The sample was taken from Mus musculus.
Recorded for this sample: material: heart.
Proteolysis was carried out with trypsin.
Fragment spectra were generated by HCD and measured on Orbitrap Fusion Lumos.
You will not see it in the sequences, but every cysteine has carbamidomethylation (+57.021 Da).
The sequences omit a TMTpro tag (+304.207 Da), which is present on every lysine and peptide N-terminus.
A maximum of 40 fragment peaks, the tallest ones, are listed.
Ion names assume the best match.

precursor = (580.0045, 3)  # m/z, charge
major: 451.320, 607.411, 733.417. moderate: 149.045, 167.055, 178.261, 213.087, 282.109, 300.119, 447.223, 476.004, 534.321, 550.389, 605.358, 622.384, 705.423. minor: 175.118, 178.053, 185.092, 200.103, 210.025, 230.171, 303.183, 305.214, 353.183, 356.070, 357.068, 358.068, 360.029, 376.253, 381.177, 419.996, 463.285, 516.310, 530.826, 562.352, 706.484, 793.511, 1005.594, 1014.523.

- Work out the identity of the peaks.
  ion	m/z
internal PD-28	185.092
internal AQ	200.103
internal PD	213.087
internal PDS-18	282.109
internal PDS	300.119
tag ion	305.214
b(1)	376.253
y(1)	451.320
b(2)	463.285
b(3)-18	516.310
b(3)	534.321
y(2)	550.389
b(4)	605.358
y(3)	607.411
a(5)	705.423
y(4)	706.484
b(5)	733.417
y(5)	793.511
y(7)	1005.594
b(8)-18	1014.523

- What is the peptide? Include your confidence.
  ASAAQPDSVGVK (prob. 99%)